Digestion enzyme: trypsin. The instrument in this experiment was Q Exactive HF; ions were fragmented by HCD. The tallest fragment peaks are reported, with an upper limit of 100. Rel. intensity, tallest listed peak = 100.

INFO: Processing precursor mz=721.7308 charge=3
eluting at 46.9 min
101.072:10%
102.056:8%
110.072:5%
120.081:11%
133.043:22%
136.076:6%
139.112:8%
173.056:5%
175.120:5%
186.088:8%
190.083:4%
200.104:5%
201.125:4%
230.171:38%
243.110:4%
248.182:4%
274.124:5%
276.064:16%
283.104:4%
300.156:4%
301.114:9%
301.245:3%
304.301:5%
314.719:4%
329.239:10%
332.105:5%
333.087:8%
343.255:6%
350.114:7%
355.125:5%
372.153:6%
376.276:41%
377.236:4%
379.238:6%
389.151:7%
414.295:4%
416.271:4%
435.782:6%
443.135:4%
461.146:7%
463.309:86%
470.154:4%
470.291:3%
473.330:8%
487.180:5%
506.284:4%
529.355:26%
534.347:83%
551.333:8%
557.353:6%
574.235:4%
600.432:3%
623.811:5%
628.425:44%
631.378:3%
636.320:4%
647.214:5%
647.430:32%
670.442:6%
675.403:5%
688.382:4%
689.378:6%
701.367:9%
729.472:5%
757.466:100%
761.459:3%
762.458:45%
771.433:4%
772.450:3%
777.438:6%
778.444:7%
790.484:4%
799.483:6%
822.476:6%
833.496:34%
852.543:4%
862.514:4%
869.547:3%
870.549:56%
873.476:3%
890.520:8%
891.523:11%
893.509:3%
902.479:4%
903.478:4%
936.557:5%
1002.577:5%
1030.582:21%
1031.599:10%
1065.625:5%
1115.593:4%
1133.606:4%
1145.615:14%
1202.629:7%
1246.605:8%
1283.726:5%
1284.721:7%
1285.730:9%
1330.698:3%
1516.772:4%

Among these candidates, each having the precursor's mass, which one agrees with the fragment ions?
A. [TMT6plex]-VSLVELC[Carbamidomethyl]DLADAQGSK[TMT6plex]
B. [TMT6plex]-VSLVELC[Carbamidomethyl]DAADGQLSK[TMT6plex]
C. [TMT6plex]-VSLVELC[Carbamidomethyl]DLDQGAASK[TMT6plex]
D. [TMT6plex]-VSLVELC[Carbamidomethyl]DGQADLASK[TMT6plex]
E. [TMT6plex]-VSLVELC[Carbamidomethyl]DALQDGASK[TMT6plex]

D, sequence [TMT6plex]-VSLVELC[Carbamidomethyl]DGQADLASK[TMT6plex].

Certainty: 99%
Fragment ions:
- imm Q, 101.072
- imm E, 102.056
- imm C(cam), 133.043
- int. DG, 173.056
- int. GQ, 186.088
- int. QA, 200.104
- int. SL, 201.125
- whole tag, 230.171
- int. LC[Carbamidomethyl], 274.124
- int. C[Carbamidomethyl]D, 276.064
- int. ADL, 300.156
- int. DGQ, 301.114
- a1, 301.245
- b1, 329.239
- int. C[Carbamidomethyl]DG, 333.087
- int. DGQA, 372.153
- y1, 376.276
- int. LC[Carbamidomethyl]D, 389.151
- b2, 416.271
- int. C[Carbamidomethyl]DGQ, 461.146
- y2, 463.309
- b3, 529.355
- y3, 534.347
- a4, 600.432
- b4, 628.425
- y4, 647.430
- a5, 729.472
- b5, 757.466
- y5, 762.458
- y6, 833.496
- b6-H2O, 852.543
- b6, 870.549
- b7, 1030.582
- y9-H2O, 1115.593
- y9, 1133.606
- b8, 1145.615
- b9, 1202.629
- b10, 1330.698